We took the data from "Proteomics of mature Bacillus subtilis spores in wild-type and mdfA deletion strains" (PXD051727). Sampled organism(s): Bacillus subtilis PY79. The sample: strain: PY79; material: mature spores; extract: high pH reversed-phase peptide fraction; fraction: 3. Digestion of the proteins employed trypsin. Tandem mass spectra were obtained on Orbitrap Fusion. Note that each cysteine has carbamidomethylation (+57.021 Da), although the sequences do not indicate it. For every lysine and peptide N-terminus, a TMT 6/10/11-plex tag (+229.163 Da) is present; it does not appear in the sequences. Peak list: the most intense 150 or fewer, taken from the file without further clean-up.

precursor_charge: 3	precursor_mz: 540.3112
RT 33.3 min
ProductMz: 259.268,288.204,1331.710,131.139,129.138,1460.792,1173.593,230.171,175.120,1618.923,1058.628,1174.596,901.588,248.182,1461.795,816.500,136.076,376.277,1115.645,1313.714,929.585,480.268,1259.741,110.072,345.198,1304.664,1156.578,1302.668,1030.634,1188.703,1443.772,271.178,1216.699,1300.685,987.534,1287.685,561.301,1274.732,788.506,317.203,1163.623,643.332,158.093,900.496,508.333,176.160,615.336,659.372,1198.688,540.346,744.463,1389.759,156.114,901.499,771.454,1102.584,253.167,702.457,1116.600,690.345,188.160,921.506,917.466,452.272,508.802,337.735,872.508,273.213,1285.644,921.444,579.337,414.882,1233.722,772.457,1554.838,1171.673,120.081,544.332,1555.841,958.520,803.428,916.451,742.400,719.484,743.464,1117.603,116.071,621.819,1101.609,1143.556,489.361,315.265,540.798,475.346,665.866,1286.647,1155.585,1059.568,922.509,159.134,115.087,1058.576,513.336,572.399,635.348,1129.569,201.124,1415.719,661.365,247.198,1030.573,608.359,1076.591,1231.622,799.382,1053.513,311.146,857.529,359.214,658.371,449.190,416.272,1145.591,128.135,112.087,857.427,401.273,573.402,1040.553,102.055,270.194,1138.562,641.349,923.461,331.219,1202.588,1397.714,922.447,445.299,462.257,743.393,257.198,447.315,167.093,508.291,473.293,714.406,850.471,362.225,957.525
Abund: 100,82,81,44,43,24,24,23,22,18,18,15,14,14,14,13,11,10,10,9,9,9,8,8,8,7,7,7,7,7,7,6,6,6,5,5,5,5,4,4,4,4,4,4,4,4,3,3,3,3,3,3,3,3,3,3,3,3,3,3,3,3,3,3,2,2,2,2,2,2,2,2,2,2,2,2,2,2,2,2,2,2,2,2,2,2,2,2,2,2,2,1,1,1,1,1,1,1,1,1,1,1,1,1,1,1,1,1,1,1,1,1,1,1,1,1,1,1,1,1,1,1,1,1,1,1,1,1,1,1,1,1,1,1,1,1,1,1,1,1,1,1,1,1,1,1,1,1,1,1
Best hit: DKNLEGTDIR (prob. 0.99)
Precursor error: +1.6 ppm | Bond coverage: 9 of 9 | Species: Bacillus subtilis | Measured neutral mass: 1617.912 Da
Fragment assignments:
y1: 175.120
y2: 288.204
y5: 561.301
y6: 690.345
y7: 803.428
y8: 917.466
y9: 1274.732
b1: 345.198
b2: 702.457
b3: 816.500
b4: 929.585
b5: 1058.628
b6: 1115.645
b7: 1216.699
y1-NH3: 158.093
y2-H2O: 270.194
y2-NH3: 271.178
b7-H2O: 1198.688
b8-H2O: 1313.714
a1: 317.203
a3: 788.506
a4: 901.588
a5: 1030.634
a7: 1188.703
precursor: 1618.923
imm E: 102.055
imm R-NH3: 112.087
cleaved tag: 230.171
reporter: 128.135
reporter: 129.138
reporter: 131.139